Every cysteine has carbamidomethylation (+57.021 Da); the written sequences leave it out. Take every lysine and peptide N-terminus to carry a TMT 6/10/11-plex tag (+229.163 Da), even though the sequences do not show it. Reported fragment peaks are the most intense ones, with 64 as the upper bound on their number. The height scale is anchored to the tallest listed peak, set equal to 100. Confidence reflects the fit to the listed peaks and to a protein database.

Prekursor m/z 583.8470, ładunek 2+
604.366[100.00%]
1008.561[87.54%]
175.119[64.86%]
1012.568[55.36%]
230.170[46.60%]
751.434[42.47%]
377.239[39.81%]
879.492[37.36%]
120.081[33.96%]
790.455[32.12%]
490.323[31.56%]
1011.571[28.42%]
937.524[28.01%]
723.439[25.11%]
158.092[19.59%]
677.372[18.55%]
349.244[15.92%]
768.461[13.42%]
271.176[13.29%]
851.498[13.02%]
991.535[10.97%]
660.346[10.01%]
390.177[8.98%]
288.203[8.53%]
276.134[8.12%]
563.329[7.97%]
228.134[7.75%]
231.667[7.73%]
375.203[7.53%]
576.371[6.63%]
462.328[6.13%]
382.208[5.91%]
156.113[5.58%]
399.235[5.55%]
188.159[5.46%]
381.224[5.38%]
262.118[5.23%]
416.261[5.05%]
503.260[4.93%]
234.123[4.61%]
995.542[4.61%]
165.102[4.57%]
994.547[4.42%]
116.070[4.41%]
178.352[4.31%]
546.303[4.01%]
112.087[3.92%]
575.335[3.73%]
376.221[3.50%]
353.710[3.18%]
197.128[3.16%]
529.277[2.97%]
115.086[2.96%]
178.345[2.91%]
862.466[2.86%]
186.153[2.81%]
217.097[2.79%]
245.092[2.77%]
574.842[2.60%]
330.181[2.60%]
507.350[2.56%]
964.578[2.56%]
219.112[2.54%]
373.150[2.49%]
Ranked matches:
1) FINFQLR	99%
Molecular formula: C53[13C]4H88N13[15N]O12
Share of listed intensity explained: 67%
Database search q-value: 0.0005
Residues whose order the peaks leave open: none
Labelled peaks: 175.12 [y1], 288.20 [y2], 416.26 [y3], 563.33 [y4], 677.37 [y5], 790.46 [y6], 377.24 [b1], 490.32 [b2], 604.37 [b3], 751.43 [b4], 879.49 [b5], 158.09 [y1-17], 271.18 [y2-17], 399.24 [y3-17], 546.30 [y4-17], 660.35 [y5-17], 862.47 [b5-17], 349.24 [a1], 462.33 [a2], 576.37 [a3], 723.44 [a4], 851.50 [a5], 574.84 [prec-18(2+)], 575.34 [prec-17(2+)], 228.13 [internal IN], 234.12 [internal NF-28], 262.12 [internal NF], 276.13 [internal FQ], 375.20 [internal INF], 390.18 [internal NFQ], 503.26 [internal INFQ], 112.09 [immonium R-17], 120.08 [immonium F], 230.17 [intact tag]

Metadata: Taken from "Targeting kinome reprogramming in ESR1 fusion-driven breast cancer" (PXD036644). Organisms in this study: Homo sapiens and Mus musculus. The study profiles proteome, phosphoproteome and enriched kinome of estrogen receptor-positive breast cancer patient-derived xenograft tumors, including ESR1 fusion-driven models, to find kinase reprogramming that could be targeted. Tumors were compared in multiplexed TMT experiments with deep fractionation and by targeted kinobead assays. Recorded for this sample: material: patient-derived xenograft tumor; clinical group: ER-positive breast cancer; fraction: 05. Digestion enzyme: trypsin. The instrument was LTQ Orbitrap, and the fragmentation method was HCD.